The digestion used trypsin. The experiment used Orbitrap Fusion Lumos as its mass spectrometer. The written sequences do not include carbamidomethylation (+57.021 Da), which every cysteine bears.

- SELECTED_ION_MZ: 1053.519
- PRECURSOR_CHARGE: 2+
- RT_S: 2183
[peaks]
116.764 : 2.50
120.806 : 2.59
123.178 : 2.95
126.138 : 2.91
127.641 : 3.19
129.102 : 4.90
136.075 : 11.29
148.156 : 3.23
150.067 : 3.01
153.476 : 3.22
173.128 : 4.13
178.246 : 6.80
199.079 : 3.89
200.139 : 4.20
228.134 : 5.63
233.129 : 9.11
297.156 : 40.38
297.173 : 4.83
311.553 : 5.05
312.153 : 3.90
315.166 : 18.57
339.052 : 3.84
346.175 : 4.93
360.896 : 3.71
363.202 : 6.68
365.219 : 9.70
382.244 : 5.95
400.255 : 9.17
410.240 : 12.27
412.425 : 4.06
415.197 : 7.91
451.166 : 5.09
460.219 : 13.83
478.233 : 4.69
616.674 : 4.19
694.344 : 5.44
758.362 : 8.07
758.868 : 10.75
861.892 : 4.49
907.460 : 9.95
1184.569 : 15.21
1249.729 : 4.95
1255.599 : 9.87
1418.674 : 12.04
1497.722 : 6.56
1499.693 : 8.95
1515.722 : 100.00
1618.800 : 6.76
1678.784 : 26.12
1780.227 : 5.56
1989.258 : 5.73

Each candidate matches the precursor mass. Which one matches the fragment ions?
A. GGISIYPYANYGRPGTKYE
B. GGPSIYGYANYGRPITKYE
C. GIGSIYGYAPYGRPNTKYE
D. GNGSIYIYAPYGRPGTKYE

GGISIYPYANYGRPGTKYE, candidate A. Totals of matched b and y ions: 10 for A, 0 for B, 6 for C and 2 for D.

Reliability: secure
Annotated peaks: 136.075: Imm-Y, 200.139: a3, 228.134: b3, 297.156: b4-18, 315.166: b4, 410.240: b5-18, 694.344: y6, 758.362: y13^2+, 758.868: y13^2+ isotope, 907.460: y8, 1184.569: y10, 1255.599: y11, 1418.674: y12, 1497.722: y13-18, 1515.722: y13, 1678.784: y14